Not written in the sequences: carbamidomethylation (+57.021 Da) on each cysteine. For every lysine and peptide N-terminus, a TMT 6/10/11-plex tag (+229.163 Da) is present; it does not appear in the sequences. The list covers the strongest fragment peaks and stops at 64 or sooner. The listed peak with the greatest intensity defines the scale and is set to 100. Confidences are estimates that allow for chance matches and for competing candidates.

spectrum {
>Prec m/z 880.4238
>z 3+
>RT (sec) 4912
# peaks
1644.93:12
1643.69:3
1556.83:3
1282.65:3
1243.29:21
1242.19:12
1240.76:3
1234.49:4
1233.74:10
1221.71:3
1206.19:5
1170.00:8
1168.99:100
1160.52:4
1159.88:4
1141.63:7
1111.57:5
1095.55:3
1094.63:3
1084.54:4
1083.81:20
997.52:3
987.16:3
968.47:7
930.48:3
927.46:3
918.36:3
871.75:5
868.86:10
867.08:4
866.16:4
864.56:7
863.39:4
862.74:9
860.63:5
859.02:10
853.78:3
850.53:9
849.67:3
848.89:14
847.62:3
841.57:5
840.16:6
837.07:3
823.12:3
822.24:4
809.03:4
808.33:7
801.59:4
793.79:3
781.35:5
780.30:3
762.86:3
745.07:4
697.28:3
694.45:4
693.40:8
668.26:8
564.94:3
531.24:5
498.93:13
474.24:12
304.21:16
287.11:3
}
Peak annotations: 304.21 is y2 | 498.93 is y6 2+ | 1111.57 is y7 | 837.07 is y12 2+ | 1083.81 is y16 2+ | 474.24 is b2 | 531.24 is b3 | 668.26 is b4 | 781.35 is b5 | 1643.69 is b12 | 1168.99 is b16 2+ | 287.11 is y2-NH3 | 1094.63 is y7-NH3 | 1221.71 is y8-H2O
Rank 1: EDGHLWCATTQDYGKDER
Assignment confidence: strong
Close rivals: none
Modified residues: only the fixed ones | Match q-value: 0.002 | Taxon: Mus musculus | Neutral mass: 2638.250 Da | Residues the ladder does not order: E1-D2, C7-Q11, Y13-D16, E17-R18

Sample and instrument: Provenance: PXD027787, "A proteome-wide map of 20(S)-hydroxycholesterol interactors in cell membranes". The biological material was derived from Mus musculus. The sample: strain: NIH3T3; material: cell lysate; extract: biotinylated 20(S)-hydroxycholesterol probe pulldown; method: TMT6plex labelling, real-time search. Enzyme used for proteolysis: trypsin. Fragmented by CID. Fragments were measured at unit resolution, so match them within 0.5 m/z.